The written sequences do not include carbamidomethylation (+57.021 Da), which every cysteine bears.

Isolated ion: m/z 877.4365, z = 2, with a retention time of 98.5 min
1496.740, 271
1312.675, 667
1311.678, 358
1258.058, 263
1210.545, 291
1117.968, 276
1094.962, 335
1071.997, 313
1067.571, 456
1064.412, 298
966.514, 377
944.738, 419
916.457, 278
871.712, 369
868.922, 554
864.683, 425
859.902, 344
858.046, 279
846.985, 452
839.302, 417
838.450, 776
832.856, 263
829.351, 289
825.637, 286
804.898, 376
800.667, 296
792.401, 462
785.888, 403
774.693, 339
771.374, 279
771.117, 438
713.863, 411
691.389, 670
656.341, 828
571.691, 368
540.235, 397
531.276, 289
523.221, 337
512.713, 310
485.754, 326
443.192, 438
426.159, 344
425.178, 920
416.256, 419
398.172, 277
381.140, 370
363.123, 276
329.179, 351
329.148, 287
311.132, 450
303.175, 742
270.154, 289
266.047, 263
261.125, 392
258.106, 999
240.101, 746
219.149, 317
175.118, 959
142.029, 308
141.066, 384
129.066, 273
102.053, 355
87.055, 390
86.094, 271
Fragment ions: {"y1 +R": 175.118, "y2 +Q": 303.175, "y3 +L": 416.256, "y5 +FQ": 691.389, "y6 +F": 838.450, "y7 +Q": 966.514, "y8 +T": 1067.571, "y10 +PF": 1311.678, "y10(2+)": 656.341, "y12 +AN": 1496.740, "b2 +EQ": 258.106, "b3 +A": 329.148, "b4 +N": 443.192, "b5 +P": 540.235, "b10": 1210.545, "b2-H2O": 240.101, "b3-H2O": 311.132, "b4-H2O": 425.178, "b4-NH3": 426.159, "b5-NH3": 523.221, "a1": 102.053, "precursor-NH3(2+)": 868.922, "Imm-L/I": 86.094, "Imm-N": 87.055}
Best match: EQANPFTQFFQLQR, probability 99%
Mods: none | Calculated mass: 1752.8584 Da | Mass error: +0.0 ppm | Share of listed intensity explained: 48% | Backbone bonds with an ion: 12 of 13 | Taxon: Haloferax mediterranei | Specificity: one end was not made by the enzyme

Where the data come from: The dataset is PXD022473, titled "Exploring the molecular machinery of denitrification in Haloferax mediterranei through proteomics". organism=Haloferax mediterranei ATCC 33500. Conditions of this sample: strain: R-4 (ATCC 33500); material: membrane fraction (detergent micelles); genotype: wild type; treatment: anaerobic with 50 mM nitrate (denitrifying); time: 6 days anaerobic incubation; medium: 20% salt water with 0.5% yeast extract; extract: Triton X-100 solubilised membrane proteins; method: reversed-phase peptide LC, positive ESI QTOF, Auto MS/MS. Proteins were digested with trypsin. The spectra were recorded with CID fragmentation.